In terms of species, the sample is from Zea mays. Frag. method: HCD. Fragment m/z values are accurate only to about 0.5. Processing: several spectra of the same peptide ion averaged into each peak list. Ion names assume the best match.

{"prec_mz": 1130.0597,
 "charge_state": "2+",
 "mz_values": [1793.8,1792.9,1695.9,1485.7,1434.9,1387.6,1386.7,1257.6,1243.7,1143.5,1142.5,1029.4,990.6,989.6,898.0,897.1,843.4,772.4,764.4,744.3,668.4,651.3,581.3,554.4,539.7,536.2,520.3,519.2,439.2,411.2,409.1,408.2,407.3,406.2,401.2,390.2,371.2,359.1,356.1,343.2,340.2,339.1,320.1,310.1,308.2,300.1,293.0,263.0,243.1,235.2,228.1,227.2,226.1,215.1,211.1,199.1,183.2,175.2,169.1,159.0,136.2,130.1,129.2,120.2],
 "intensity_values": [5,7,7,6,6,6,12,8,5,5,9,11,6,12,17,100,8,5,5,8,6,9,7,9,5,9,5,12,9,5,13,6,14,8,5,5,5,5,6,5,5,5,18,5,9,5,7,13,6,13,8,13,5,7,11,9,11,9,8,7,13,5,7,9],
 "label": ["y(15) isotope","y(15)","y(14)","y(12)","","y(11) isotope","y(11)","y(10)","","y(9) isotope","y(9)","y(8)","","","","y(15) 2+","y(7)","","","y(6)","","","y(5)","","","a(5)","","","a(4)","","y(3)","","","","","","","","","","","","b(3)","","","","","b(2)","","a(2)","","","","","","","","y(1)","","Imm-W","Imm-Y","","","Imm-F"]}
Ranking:
* VYGFPPLVEDIWVYGDSFR, probability 99%
Modifications: none | Share of listed intensity explained: 51%